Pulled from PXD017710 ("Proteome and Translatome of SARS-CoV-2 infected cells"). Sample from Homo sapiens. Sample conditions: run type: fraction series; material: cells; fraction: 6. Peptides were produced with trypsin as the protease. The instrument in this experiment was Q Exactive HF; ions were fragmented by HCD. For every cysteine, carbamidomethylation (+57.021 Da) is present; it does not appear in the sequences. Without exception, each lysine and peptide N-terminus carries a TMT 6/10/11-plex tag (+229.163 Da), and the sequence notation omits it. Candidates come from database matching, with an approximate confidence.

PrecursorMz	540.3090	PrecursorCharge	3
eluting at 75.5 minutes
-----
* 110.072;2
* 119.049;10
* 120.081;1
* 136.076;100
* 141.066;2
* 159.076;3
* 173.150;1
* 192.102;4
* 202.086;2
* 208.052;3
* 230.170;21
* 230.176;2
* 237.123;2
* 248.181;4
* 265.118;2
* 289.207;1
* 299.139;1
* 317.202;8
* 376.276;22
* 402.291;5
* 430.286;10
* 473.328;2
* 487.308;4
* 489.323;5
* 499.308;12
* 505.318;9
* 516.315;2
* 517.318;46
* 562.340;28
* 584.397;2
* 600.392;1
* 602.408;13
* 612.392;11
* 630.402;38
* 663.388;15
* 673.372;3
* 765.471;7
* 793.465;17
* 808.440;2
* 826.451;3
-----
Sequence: SISLYYTGEK [confident, 99%]
Mods: only the fixed ones; Calculated monoisotopic mass: 1617.9020 Da; Taxon: Homo sapiens; Order not fixed by the main ion series: none
Annotation:
- 136.076: immonium Y
- 141.066: int TG-H2O
- 159.076: int TG
- 230.170: whole tag
- 237.123: int YT-CO
- 265.118: int YT
- 289.207: a1
- 317.202: b1
- 376.276: y1
- 402.291: a2
- 430.286: b2
- 487.308: y2-H2O
- 489.323: a3
- 499.308: b3-H2O
- 505.318: y2
- 517.318: b3
- 562.340: y3
- 602.408: a4
- 612.392: b4-H2O
- 630.402: b4
- 663.388: y4
- 765.471: a5
- 793.465: b5
- 808.440: y5-H2O
- 826.451: y5